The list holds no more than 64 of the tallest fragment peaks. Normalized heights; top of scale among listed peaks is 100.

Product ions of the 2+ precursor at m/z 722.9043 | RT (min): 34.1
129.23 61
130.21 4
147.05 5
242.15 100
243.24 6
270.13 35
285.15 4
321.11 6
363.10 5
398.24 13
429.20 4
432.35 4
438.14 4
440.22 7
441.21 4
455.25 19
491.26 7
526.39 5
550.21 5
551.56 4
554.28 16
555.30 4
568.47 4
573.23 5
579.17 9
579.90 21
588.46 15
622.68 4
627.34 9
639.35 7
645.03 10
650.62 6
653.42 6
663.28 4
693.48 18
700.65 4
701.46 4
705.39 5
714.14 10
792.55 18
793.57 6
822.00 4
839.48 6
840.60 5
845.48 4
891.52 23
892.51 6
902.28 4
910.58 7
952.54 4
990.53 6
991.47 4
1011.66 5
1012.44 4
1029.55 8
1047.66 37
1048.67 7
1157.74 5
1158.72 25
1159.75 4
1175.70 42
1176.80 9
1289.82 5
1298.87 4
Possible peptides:
* (cam)-VLQGVVVSDKTDK	80%
Neutral mass: 1443.794 Da
Ions assigned: 242.15 [a2] | 129.23 [a1] | 1175.70 [y11] | 1047.66 [y10] | 270.13 [b2] | 1158.72 [y11-NH3] | 891.52 [y8] | 455.25 [b4] | 693.48 [y6] | 792.55 [y7] | 554.28 [b5] | 588.46 [y11(2+) or y5-H2O] | 398.24 [b3] | 645.03 [y12(2+)] | 714.14 [p-H2O(2+)] | 1176.80 [y11 iso1] | 1029.55 [y10-H2O] | 491.26 [y4] | 1048.67 [y10 iso1] | 839.48 [b8] | 990.53 [y9] | 793.57 [y7 iso1] | 892.51 [y8 iso1] | 653.42 [b6] | 526.39 [a5] | 1157.74 [y11-H2O] | 147.05 [y1] | 363.10 [y3] | 438.14 [b4-NH3] | 1298.87 [b12] | 555.30 [b5 iso1] | 991.47 [y9 iso1] | 1159.75 [y11-NH3 iso1]

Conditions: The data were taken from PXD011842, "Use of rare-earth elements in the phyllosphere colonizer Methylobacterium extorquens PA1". The sample analysed here came from Methylorubrum extorquens PA1. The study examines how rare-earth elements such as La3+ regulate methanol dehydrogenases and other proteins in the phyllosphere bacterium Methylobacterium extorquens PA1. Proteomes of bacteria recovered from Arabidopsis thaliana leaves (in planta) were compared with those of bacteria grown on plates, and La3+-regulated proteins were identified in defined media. Recorded for this sample: strain: PA1; material: bacterial cells. The digestion used trypsin. For these measurements the instrument was Orbitrap Fusion and fragmentation was done by HCD. The fragment scans are low resolution (about ±0.5 m/z).